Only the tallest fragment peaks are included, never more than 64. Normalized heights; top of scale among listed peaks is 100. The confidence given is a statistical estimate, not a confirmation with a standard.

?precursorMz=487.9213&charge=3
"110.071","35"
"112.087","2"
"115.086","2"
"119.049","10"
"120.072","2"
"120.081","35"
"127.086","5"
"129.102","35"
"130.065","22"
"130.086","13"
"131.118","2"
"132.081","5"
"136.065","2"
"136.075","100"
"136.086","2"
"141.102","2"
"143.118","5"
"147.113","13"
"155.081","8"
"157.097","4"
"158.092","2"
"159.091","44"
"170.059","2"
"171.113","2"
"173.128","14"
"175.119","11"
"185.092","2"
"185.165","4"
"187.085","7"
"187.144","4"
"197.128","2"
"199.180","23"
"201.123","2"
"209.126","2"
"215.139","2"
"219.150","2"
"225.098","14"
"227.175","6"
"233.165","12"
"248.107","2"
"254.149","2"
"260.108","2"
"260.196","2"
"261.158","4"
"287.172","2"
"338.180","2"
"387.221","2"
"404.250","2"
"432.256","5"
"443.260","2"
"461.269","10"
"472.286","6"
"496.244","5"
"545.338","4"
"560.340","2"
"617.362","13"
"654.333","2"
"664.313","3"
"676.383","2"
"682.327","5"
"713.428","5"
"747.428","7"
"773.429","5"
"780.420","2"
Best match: HSITGWYGVGSGLK
Confidence: near certain
Other contenders: none in contention
Mods: none
Calculated mass: 1460.7412 Da
Precursor mass error: +0.6 ppm
Intensity explained: 61%
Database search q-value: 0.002
Order not fixed by the main ion series: H1-S2, T4-G5, S11-G12
Marked peaks:
110.07 → imm(H)
129.10 → y1-H2O
130.09 → y1-NH3
136.08 → imm(Y)
143.12 → int(GL-CO)
147.11 → y1
157.10 → int(GV)
159.09 → imm(W)
171.11 → int(GL)
173.13 → int(SI-CO)
187.14 → int(IT-CO)
197.13 → int(IT-H2O)
201.12 → int(SI)
215.14 → int(IT)
225.10 → b2
260.20 → y2
338.18 → b3
387.22 → y4-NH3
404.25 → y4
443.26 → y5-H2O
461.27 → y5
496.24 → b5
560.34 → y6
617.36 → y7
654.33 → y13-NH3^2
664.31 → b6-H2O
682.33 → b6
780.42 → y8

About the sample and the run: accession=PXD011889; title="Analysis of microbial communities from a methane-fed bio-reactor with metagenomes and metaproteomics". Microbial communities from a methane-fed bioreactor using selenate as the electron acceptor were studied to link community members to methane oxidation and selenate reduction. Metagenomes from biological replicates served as the protein database for metaproteomic detection of expressed proteins. Experimental condition: organism: bioreactor microbial community (Methylocystis, Pseudoxanthomonas, Meiothermus); treatment: methane with selenate as electron acceptor. The digest was prepared with trypsin. Fragmentation was carried out by HCD, with Q Exactive Plus as the instrument.